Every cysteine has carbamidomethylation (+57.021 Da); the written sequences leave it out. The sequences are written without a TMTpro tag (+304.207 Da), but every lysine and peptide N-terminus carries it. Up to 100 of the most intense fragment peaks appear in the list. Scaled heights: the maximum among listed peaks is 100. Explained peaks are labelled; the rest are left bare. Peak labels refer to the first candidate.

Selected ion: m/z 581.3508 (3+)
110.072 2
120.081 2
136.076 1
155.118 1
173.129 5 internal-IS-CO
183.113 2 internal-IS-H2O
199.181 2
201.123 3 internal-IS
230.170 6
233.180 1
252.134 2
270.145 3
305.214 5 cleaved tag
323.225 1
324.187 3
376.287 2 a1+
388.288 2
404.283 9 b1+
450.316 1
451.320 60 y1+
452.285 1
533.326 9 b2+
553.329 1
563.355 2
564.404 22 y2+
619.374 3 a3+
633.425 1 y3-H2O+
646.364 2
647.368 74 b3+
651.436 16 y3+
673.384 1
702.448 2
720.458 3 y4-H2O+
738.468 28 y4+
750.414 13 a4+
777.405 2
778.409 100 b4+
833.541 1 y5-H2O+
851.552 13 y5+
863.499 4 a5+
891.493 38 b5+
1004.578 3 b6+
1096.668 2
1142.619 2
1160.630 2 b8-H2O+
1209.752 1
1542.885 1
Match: VENMIISSIK
Confidence: 99%
Not ruled out: -
Molecular formula: C65[13C]14H138N14[15N]4O22S; Backbone bonds with an ion: 9 of 9; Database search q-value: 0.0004; Source protein: Inositol-1-monophosphatase (IMPA1, A0A9F3VZI4); Location: 50-59; Protein's organism: Python bivittatus

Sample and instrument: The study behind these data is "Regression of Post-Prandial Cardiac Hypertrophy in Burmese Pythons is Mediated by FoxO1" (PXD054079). The origin of the sample is Python bivittatus. Sample conditions: material: heart ventricle tissue; mixed: pooled feeding timepoints (TMT multiplex). Digested with trypsin. Acquisition was done on Q Exactive HF-X. Fragment peaks have been charge-reduced to 1+ wherever their charge could be determined.